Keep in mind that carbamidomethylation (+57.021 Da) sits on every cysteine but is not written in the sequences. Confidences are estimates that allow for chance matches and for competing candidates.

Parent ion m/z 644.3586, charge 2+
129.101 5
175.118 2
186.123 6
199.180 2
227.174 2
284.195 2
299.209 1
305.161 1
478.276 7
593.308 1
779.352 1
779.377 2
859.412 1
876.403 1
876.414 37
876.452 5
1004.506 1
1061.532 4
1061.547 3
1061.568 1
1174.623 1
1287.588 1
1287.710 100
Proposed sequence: LLGKPGEDGVFR (prob. 99%)
Monoisotopic mass: 1286.6983 Da
Error: +3.4 ppm
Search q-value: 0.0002
Stretches of unproven order: G6-E7, G9-F11
Marked peaks: 876.414 (y8+); 478.276 (y4+); 1061.532 (y10+); 199.180 (a2+); 175.118 (y1+); 284.195 (b3+); 779.377 (y7+); 227.174 (b2+); 1004.506 (y9+); 1174.623 (y11+); 593.308 (y5+); 305.161 (y2-NH3+); 299.209 (LGK internal)

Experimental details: Sample details: organism: Mycobacterium bovis BCG; medium: Sauton medium; extract: SDS-PAGE gel band, in-gel trypsin digest. Proteolytic enzyme: trypsin. Instrument for these spectra: TripleTOF 5600.